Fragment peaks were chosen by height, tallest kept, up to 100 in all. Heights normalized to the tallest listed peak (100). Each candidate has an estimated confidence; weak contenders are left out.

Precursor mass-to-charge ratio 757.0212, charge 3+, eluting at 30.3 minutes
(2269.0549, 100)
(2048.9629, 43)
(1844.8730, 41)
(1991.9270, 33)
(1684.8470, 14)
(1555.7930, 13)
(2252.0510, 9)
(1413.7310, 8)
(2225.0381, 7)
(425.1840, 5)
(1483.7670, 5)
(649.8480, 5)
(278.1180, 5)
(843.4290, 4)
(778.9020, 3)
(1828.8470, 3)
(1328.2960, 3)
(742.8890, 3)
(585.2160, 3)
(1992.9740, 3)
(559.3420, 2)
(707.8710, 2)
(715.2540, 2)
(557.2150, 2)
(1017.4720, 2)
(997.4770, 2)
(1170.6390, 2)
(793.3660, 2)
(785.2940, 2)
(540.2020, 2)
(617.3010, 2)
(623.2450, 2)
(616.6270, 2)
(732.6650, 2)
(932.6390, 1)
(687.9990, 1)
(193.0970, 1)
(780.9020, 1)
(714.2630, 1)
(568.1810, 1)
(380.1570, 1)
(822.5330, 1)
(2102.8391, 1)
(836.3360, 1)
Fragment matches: 559.3420 = y4, 1170.6390 = y9, 649.8480 = y10^2+, 1413.7310 = y11, 742.8890 = y12^2+, 1555.7930 = y13, 1684.8470 = y14, 1844.8730 = y15, 1991.9270 = y16, 2048.9629 = y17, 278.1180 = b2, 425.1840 = b3, 585.2160 = b4, 714.2630 = b5, 785.2940 = b6, 193.0970 = a1, 2269.0549 = p
Leading candidate: (cam)-YGFC(cam)EAADQFHVLDEVRR 0.85
PTMs: carbamidomethylation on the N-terminus and carbamidomethylation on C4
Molecular formula: C99H145N29O31S
Theoretical neutral mass: 2268.0382 Da
Bond coverage: 10 of 17
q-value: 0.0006

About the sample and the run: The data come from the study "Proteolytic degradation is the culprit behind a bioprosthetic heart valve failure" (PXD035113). The sample analysed here came from Homo sapiens. The protease here was trypsin. For these measurements the instrument was maXis.